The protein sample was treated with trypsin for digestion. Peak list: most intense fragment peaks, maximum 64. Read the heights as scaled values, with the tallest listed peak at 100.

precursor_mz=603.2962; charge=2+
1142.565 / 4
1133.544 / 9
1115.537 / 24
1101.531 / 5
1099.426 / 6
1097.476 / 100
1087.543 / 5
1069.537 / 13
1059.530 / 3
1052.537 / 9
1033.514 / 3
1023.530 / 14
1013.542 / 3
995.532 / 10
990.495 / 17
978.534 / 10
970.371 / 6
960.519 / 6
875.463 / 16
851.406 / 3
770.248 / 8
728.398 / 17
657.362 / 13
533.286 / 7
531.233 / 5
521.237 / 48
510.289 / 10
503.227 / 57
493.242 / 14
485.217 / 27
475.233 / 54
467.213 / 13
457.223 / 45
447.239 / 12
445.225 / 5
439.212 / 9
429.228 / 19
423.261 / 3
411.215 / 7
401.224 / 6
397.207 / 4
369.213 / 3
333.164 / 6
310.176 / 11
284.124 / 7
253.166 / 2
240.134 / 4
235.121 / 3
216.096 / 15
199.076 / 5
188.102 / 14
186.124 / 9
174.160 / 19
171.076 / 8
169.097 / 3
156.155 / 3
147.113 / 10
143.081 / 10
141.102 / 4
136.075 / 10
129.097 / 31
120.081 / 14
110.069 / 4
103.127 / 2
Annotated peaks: 147.113: y_1 +K, 310.176: y_2 +Y, 423.261: y_3 +L, 510.289: y_4 +S, 657.362: y_5 +F, 728.398: y_6 +A, 875.463: y_7 +F, 990.495: y_8 +D, 216.096: b_2 +NT, 429.228: y_7-H2O++, 188.102: a_2, 120.081: F immonium, 136.075: Y immonium
Likeliest peptide: NTDFAFSLYK
Match confidence: 0.99
PTMs: none; Formula: C57H80N12O17; Monoisotopic mass: 1204.5764 Da; Share of listed intensity explained: 20%; Backbone bonds with an ion: 8 of 9; Precursor neutral mass: 1204.578 Da; Cleavage: one end was not made by the enzyme